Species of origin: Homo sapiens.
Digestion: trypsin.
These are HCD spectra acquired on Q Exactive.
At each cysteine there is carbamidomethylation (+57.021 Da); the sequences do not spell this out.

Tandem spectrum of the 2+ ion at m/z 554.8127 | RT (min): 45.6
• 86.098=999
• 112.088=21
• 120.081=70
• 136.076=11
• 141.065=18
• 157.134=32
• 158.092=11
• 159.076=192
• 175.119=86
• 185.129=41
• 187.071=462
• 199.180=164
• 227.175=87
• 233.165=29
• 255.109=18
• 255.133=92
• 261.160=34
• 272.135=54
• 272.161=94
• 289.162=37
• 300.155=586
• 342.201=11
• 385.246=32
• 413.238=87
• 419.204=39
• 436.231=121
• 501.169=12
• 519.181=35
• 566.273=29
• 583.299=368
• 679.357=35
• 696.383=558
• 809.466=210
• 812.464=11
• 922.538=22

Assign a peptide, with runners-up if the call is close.
DALILFFNR (secure, 99%)

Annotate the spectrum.
86.098 (immonium L/I) | 112.088 (immonium R-NH3) | 120.081 (immonium F) | 157.134 (internal AL-CO) | 158.092 (y1-NH3) | 159.076 (a2) | 175.119 (y1) | 185.129 (internal AL) | 187.071 (b2) | 199.180 (internal LI-CO) | 227.175 (internal LI) | 233.165 (internal LF-CO) | 261.160 (internal LF) | 272.135 (y2-NH3) | 272.161 (a3) | 289.162 (y2) | 300.155 (b3) | 385.246 (a4) | 413.238 (b4) | 419.204 (y3-NH3) | 436.231 (y3) | 566.273 (y4-NH3) | 583.299 (y4) | 679.357 (y5-NH3) | 696.383 (y5) | 809.466 (y6)

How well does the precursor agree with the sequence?
A theoretical m/z of 554.8111 puts the error at +2.9 ppm.